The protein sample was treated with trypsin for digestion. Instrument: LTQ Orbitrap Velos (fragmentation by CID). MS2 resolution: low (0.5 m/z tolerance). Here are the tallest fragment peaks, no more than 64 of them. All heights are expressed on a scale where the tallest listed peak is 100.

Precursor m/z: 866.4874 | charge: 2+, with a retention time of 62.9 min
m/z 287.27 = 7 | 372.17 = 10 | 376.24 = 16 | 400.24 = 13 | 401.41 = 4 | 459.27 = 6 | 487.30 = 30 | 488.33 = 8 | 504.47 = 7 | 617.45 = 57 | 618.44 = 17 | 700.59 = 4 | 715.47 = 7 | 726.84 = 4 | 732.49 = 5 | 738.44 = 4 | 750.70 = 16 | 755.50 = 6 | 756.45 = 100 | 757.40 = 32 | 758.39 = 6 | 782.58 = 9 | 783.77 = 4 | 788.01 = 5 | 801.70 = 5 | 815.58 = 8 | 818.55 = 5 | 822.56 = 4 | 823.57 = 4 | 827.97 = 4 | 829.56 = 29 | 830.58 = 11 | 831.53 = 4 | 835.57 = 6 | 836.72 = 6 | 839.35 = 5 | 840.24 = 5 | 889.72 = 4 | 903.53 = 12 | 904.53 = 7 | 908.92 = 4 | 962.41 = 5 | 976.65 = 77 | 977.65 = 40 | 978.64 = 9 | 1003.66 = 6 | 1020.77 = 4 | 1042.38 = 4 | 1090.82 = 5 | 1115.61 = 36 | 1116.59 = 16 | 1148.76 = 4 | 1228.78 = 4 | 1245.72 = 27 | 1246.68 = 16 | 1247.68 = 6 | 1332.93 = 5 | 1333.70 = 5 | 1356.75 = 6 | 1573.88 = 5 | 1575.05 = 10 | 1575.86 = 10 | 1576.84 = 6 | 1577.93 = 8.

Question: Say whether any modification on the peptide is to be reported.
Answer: Affirmative: a TMT 6/10/11-plex tag on the N-terminus and a TMT 6/10/11-plex tag on K12.

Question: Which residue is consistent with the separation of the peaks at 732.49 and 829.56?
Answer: The gap is 97.07, which matches proline (P), residue mass 97.05.

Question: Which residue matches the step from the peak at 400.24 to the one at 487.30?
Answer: Spacing 87.06 -> serine (S), residue mass 87.03.

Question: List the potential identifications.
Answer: (tmt)-GLSPGDFPDLQK(tmt) (secure, 99%)

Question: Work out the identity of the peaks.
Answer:
287.27,b1
376.24,y1
400.24,b2
401.41,b2 iso1
459.27,a3
487.30,b3
488.33,b3 iso1
504.47,y2
617.45,y3
618.44,y3 iso1
715.47,y4-NH3
732.49,y4
738.44,b6-H2O
756.45,b6
757.40,b6 iso1
829.56,y5
830.58,y5 iso1
903.53,b7
904.53,b7 iso1
976.65,y6
977.65,y6 iso1
1115.61,b9
1116.59,b9 iso1
1148.76,y8
1245.72,y9
1246.68,y9 iso1
1356.75,b11

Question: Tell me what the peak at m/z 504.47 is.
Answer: The ion at m/z 504.47 is y2, corresponding to the last 2 residues (QK), charge 1+.

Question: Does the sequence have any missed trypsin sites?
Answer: No missed sites.

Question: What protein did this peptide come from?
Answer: Dynamin-type G domain-containing protein (PECAL_4P07120, A0A8J2WYG8), residues 356 to 367.